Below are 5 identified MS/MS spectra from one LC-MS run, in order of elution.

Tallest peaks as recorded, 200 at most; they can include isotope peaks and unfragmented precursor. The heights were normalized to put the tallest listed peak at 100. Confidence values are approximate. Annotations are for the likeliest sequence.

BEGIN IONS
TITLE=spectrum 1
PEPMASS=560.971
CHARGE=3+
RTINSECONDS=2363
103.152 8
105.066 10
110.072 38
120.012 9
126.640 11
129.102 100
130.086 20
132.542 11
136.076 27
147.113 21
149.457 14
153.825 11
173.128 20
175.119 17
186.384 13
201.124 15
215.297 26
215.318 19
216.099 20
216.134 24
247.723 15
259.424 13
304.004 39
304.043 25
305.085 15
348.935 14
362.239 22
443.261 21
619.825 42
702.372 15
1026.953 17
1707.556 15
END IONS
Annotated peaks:
mz,ion
129.102,y1-H2O
130.086,y1-NH3
136.076,imm. Y
147.113,y1
216.099,b2
362.239,y3
443.261,b4
619.825,y10 2+
First choice: SQKVPM(+15.99)QYEIVSKK
Confidence: fairly confident, 90%

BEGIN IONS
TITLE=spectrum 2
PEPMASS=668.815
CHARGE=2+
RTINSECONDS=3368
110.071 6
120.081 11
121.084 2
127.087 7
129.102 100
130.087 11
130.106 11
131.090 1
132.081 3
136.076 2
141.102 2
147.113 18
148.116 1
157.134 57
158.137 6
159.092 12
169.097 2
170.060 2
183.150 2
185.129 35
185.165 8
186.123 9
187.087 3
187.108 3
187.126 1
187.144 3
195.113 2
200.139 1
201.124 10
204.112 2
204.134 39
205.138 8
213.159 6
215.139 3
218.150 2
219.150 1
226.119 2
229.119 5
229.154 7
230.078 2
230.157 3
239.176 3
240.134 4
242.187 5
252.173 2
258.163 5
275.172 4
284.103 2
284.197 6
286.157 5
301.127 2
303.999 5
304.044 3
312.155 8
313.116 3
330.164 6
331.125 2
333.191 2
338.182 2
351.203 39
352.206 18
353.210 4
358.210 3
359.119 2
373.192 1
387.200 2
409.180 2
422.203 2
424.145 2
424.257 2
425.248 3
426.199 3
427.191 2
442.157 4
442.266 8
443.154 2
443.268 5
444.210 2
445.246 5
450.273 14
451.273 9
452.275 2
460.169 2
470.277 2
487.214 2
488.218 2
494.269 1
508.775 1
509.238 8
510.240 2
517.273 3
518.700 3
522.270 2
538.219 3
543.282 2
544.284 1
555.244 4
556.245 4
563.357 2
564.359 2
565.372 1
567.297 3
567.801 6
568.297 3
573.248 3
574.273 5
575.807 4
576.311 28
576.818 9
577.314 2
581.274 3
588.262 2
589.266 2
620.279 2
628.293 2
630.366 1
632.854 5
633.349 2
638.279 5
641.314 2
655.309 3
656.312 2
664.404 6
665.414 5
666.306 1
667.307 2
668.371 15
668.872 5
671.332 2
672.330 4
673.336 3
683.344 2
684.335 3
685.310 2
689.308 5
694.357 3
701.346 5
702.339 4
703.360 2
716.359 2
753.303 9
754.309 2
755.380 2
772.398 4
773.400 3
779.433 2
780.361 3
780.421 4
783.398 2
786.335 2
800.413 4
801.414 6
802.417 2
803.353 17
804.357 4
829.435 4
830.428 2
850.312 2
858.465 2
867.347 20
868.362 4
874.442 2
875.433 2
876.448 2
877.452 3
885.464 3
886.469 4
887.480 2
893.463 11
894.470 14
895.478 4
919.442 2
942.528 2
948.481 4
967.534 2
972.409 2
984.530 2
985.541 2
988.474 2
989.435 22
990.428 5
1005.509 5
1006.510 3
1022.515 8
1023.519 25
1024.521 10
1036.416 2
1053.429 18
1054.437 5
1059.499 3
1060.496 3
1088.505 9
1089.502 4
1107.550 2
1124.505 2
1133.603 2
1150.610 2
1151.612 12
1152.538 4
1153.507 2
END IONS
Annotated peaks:
mz,ion
129.102,y1-H2O
130.087,y1-NH3
130.106,y1-H2O isotope
131.090,y1-NH3 isotope
147.113,y1
148.116,y1 isotope
157.134,a2
158.137,a2 isotope
159.092,imm. W
185.129,b2
200.139,y2-H2O
201.124,y2-NH3
218.150,y2
275.172,y3
284.197,b3
358.210,y4-CH4SO
359.119,internal NDE
422.203,y4
470.277,b4
509.238,y5
510.240,y5 isotope
518.700,y9-NH3 2+
567.297,b5-NH3
638.279,y6
689.308,y7-CH4SO
753.303,y7
754.309,y7 isotope
803.353,y8-CH4SO
804.357,y8-CH4SO isotope
867.347,y8
989.435,y9-CH4SO
1053.429,y9
1054.437,y9 isotope
1088.505,y10-CH4SO
1089.502,y10-CH4SO isotope
First choice: AIVWNDESM(+15.99)GAK
Confidence: confident, 99%
Probable co-eluting peptide: ALKENDTIVFGK (2+), giving y2 204.134, y3 351.203, b4 442.266, y4 450.273, y5 563.357, y6 664.404, b6 671.332, y7 779.433, b8 885.464, b9 984.530, y9 1022.515, y10 1150.610

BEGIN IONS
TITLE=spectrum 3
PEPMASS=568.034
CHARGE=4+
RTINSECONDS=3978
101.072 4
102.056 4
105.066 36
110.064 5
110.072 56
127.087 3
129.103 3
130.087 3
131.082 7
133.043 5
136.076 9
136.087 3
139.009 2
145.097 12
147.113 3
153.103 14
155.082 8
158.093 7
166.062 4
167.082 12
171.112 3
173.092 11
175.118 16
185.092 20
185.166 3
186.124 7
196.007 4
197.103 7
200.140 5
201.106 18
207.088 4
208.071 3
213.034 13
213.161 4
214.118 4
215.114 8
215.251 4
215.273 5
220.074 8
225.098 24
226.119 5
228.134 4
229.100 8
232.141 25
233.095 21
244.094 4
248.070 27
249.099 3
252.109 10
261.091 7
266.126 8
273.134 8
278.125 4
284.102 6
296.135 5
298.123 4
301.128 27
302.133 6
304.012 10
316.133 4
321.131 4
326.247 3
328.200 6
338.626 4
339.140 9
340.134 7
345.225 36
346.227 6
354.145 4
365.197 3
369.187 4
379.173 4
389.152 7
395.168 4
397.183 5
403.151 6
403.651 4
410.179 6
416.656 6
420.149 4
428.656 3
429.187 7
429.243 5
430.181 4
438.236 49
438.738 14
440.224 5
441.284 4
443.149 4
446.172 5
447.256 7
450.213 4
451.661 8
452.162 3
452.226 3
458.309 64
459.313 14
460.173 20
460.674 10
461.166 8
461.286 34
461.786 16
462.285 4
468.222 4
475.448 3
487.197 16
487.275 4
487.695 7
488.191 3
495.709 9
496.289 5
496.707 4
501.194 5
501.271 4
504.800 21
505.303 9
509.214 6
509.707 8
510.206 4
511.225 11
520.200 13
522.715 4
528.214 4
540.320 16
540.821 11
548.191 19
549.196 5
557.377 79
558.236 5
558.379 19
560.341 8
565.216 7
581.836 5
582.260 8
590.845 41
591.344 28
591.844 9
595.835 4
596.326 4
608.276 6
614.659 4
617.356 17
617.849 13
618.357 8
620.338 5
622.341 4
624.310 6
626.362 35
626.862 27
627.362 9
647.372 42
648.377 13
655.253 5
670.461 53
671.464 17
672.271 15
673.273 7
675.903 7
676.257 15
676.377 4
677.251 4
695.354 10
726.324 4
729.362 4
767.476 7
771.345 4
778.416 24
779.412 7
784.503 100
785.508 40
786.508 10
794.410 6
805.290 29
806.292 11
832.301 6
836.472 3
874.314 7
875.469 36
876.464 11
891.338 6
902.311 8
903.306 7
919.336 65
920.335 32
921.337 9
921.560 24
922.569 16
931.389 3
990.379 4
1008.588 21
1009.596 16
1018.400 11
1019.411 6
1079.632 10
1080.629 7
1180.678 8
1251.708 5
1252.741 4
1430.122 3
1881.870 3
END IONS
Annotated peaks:
mz,ion
101.072,imm. Q
102.056,imm. E
110.072,imm. H
133.043,imm. C(cam)
136.076,imm. Y
145.097,internal AT-CO
155.082,internal AT-H2O
158.093,y1-NH3
171.112,internal VA
173.092,internal AT
175.118,y1
185.166,internal IV-CO
186.124,internal NV-CO
197.103,internal SH-CO
200.140,internal NI-CO
207.088,internal SH-H2O
213.161,internal IV
214.118,internal NV
215.114,y2-NH3
220.074,a2
225.098,internal SH
228.134,internal NI
232.141,y2
244.094,internal EN
248.070,b2
252.109,internal HN
266.126,internal HQ
273.134,internal YH-CO
278.125,internal ASH-H2O
296.135,internal ASH
301.128,internal YH
302.133,internal YH isotope
321.131,internal SHN-H2O
328.200,y3-NH3
338.626,b5 2+
339.140,internal SHN
345.225,y3
346.227,y3 isotope
395.168,internal HQE
397.183,internal TASH
403.151,b6 2+
403.651,b6 2+ isotope
410.179,internal ASHN
429.187,internal YHQ
441.284,y4-NH3
451.661,b7-NH3 2+
452.162,b7-NH3 2+ isotope
452.226,internal SHNI
458.309,y4
459.313,y4 isotope
460.173,b7 2+
460.674,b7 2+ isotope
461.286,y8 2+
461.786,y8 2+ isotope
462.285,y8 2+ 2nd isotope
496.289,y9-NH3 2+
501.194,b8-NH3 2+
504.800,y9 2+
505.303,y9 2+ isotope
509.214,internal HQEN
509.707,b8 2+
510.206,b8 2+ isotope
520.200,a4
540.320,y10 2+
540.821,y10 2+ isotope
548.191,b4
549.196,b4 isotope
557.377,y5
558.379,y5 isotope
581.836,y11-H2O 2+
590.845,y11 2+
591.344,y11 2+ isotope
591.844,y11 2+ 2nd isotope
617.356,y12-H2O 2+
617.849,y12-NH3 2+
620.338,y17 3+
626.362,y12 2+
626.862,y12 2+ isotope
627.362,y12 2+ 2nd isotope
670.461,y6
671.464,y6 isotope
675.903,y13 2+
676.257,b5
767.476,y7-NH3
784.503,y7
785.508,y7 isotope
786.508,y7 2nd isotope
805.290,b6
806.292,b6 isotope
891.338,a7
902.311,b7-NH3
919.336,b7
920.335,b7 isotope
921.337,b7 2nd isotope
921.560,y8
922.569,y8 isotope
1008.588,y9
1009.596,y9 isotope
1018.400,b8
1019.411,b8 isotope
1079.632,y10
1080.629,y10 isotope
1180.678,y11
1251.708,y12
First choice: SC(+57.02)YHQENVATASHNIVILGR
Confidence: confident, 99%

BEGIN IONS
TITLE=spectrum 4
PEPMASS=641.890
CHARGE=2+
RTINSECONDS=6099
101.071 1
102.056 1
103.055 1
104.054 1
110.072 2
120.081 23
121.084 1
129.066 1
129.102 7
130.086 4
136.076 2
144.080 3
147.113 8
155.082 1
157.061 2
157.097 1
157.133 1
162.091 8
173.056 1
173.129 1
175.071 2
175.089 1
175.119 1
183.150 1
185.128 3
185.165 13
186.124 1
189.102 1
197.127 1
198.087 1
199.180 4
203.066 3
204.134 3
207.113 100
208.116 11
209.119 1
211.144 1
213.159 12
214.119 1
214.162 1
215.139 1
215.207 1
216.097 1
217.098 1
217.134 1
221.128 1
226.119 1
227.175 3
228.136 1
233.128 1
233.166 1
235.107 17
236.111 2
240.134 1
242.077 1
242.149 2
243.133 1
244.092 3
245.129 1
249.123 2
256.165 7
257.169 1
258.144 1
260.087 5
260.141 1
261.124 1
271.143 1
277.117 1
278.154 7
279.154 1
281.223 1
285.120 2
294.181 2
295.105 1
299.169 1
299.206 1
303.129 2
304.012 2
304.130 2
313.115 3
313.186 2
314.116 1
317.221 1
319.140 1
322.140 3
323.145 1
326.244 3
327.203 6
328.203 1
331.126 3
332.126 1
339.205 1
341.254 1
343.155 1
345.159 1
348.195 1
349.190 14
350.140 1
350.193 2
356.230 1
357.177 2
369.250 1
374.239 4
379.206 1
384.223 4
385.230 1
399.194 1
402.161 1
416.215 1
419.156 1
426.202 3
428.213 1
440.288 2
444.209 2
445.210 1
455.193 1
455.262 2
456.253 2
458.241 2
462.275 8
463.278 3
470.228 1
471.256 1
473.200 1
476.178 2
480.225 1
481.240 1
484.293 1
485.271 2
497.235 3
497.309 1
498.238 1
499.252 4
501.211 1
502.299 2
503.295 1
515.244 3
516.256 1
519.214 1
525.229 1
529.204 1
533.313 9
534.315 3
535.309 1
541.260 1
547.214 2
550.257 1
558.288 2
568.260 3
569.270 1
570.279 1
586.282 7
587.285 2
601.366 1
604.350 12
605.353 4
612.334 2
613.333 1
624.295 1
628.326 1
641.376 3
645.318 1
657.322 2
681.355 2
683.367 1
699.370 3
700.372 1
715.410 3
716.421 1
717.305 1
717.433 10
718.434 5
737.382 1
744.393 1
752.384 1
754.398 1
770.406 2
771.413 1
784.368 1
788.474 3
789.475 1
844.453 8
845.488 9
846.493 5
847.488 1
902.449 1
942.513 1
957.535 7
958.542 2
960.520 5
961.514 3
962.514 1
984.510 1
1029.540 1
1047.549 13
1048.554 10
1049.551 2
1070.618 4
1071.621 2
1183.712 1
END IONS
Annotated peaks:
mz,ion
101.071,imm. Q
102.056,imm. E
129.102,y1-H2O
130.086,y1-NH3
147.113,y1
185.165,a2
186.124,y2-H2O
204.134,y2
213.159,b2
214.162,b2 isotope
299.206,y3-H2O
317.221,y3
326.244,b3
356.230,y4-H2O
374.239,y4
485.271,y5-NH3
502.299,y5
601.366,y6
715.410,y7
844.453,y8
957.535,y9
958.542,y9 isotope
1070.618,y10
1071.621,y10 isotope
1183.712,y11
First choice: VLLLENVQGLGK
Confidence: confident, 99%

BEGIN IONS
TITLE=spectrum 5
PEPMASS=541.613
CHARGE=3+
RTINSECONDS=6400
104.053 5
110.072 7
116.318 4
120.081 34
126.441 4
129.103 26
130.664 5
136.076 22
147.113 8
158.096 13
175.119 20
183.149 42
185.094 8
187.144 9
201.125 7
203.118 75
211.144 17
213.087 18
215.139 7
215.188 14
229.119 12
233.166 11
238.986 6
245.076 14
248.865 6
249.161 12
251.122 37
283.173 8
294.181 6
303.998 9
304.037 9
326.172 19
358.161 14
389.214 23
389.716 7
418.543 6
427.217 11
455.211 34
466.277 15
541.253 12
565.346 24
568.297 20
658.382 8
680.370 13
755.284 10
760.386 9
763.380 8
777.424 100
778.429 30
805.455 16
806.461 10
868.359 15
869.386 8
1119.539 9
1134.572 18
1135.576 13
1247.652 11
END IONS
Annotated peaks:
mz,ion
104.053,imm. M
120.081,imm. F
136.076,imm. Y
175.119,y1
183.149,internal PL-CO
211.144,internal PL
213.087,internal PD
229.119,internal LD
245.076,internal DE
251.122,a2
283.173,y4 2+
326.172,internal PLD
358.161,b3-H2O
389.214,y6 2+
389.716,y6 2+ isotope
455.211,internal PLDE
466.277,y3
565.346,y4
568.297,internal PLDEI
680.370,y5
760.386,y6-NH3
777.424,y6
778.429,y6 isotope
1134.572,y9
1135.576,y9 isotope
1247.652,y10
First choice: FMPLDEIPDVYKR
Confidence: confident, 99%

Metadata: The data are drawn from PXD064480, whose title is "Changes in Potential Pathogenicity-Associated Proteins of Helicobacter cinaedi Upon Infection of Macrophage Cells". Sample source (organism): Helicobacter cinaedi CCUG 18818 = ATCC BAA-847. Recorded for this sample: strain: ATCC BAA-847. Enzyme: trypsin. Tandem mass spectra were obtained on Q Exactive HF.